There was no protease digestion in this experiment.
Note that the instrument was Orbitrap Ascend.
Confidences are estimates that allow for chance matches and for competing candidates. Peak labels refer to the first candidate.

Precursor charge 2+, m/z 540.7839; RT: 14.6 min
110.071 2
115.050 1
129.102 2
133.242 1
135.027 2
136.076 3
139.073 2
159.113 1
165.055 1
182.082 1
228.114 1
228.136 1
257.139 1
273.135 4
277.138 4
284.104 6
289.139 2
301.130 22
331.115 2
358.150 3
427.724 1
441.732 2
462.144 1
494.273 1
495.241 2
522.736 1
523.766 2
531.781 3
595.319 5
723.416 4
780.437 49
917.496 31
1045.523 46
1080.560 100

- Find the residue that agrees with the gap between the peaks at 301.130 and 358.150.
  The gap is 57.020, which matches glycine (G), residue mass 57.021.

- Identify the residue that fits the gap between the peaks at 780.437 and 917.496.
  That is a gap of 137.059, so it matches histidine (H) (residue mass 137.059).

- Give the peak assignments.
  immonium H	110.071
immonium Y	136.076
y(1)	182.082
a(2)	273.135
b(2)	301.130
b(3)	358.150
b(8)-NH3 2+	441.732
y(4)	494.273
precursor-H2O 2+	531.781
y(5)	595.319
y(6)	723.416
y(7)	780.437
y(8)	917.496
precursor	1080.560

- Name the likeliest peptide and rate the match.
  YHGKTGRVY (0.99)

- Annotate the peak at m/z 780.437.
  What appears at m/z 780.437 is y(7), namely the last 7 residues (GKTGRVY), charge 1+.

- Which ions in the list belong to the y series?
  y1, y4, y5, y6, y7 and y8.

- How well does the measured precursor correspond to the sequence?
  Since the calculated m/z is 540.7829, the error works out to +1.9 ppm.